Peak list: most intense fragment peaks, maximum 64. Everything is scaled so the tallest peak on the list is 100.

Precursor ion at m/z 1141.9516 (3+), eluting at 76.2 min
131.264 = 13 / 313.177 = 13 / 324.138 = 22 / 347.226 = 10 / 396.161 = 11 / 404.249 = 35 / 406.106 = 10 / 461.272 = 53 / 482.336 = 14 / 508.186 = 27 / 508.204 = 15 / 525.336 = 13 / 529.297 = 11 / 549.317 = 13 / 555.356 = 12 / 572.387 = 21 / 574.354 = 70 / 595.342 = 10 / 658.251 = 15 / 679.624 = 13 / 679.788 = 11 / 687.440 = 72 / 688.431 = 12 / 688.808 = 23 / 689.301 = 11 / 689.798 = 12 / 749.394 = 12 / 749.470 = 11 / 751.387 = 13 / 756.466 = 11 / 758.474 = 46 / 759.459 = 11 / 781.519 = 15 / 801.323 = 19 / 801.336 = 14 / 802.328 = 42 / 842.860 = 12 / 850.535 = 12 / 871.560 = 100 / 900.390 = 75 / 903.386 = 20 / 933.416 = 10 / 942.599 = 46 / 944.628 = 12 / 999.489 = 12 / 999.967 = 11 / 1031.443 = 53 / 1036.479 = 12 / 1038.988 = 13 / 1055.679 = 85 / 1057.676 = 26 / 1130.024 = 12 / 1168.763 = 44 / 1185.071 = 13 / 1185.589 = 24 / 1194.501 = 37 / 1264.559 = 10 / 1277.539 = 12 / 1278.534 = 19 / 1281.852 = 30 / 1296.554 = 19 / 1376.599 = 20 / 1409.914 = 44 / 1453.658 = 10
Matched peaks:
y(3) +LSK	347.226
y(4) +G	404.249
y(5) +G	461.272
y(6) +L	574.354
y(7) +I	687.440
y(8) +A	758.474
y(9) +L	871.560
y(10) +A	942.599
y(11) +L	1055.679
y(12) +L	1168.763
y(13) +L	1281.852
y(15) +GA	1409.914
b(6)	801.323
b(7) +V	900.390
b(8) +M	1031.443
b(9) +Y	1194.501
b(4)-H2O	508.186
b(10)-H2O	1277.539
b(11)-H2O	1376.599
a(2)	324.138
internal MYT	396.161
Top candidate: [Carbamidomethyl]-MYSSFQVMYTVGYSLSLGALLLALAILGGLSK 0.50; M[Carbamidomethyl]YSSFQVMYTVGYSLSLGALLLALAILGGLSK 0.10; other 0.40
These differ only in where the modification sits.
Neutral mass: 3422.833 Da

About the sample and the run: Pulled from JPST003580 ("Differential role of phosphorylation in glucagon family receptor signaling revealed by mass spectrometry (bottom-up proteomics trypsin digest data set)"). Biological source: Homo sapiens. Experimental condition: strain: FreeStyle 293-F; material: cells; treatment: glucagon (1-29); dose: 1 µM; time: 10 min. The sample was digested using trypsin.